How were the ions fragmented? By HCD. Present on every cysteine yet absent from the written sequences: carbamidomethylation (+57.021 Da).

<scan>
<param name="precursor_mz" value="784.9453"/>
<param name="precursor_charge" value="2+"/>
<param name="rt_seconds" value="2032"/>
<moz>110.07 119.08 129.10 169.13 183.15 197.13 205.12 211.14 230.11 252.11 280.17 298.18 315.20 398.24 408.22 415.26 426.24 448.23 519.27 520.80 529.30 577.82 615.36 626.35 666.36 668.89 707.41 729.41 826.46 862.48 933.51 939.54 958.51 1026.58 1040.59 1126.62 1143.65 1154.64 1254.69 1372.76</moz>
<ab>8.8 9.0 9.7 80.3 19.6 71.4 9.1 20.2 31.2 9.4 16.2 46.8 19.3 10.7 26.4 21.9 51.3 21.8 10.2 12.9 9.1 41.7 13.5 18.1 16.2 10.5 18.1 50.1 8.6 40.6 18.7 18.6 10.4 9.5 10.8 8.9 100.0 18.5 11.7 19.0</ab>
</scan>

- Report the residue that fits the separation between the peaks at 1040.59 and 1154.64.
  For a gap of 114.05, the match is asparagine (N), with residue mass 114.04.

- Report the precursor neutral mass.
  1567.876 Da, where the mass equals 2 times (m/z − 1.00728).

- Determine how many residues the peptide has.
  15 residues in total.

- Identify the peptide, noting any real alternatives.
  PVTQPLAPVHNPISV (confidence 0.99)

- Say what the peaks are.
  immonium H at 110.07, a(2) at 169.13, internal PL-28 at 183.15, b(2) at 197.13, y(2) at 205.12, internal PL at 211.14, internal TQ at 230.11, internal HN at 252.11, b(3)-18 at 280.17, b(3) at 298.18, a(4) at 398.24, b(4)-18 at 408.22, y(4) at 415.26, b(4) at 426.24, internal PVHN at 448.23, b(10)^2+ at 520.80, y(5) at 529.30, b(11)^2+ at 577.82, internal PLAPVH at 615.36, b(12)^2+ at 626.35, y(6) at 666.36, b(7) at 707.41, y(8) at 862.48, y(9) at 933.51, b(10) at 1040.59, y(11)-17 at 1126.62, y(11) at 1143.65, b(11) at 1154.64, y(12)-17 at 1254.69, y(13) at 1372.76

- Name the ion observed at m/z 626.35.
  The annotation at m/z 626.35 is b(12)^2+, which stands for the first 12 residues (PVTQPLAPVHNP), charge 2+.

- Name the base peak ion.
  The peak at m/z 1143.65 is the ion y(11), which here means the last 11 residues (PLAPVHNPISV), charge 1+.

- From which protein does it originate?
  Beta-casein (CSN2, P05814), residues 212 to 226.

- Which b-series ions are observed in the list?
  b2, b3, b4, b7, b10, b11 and b12.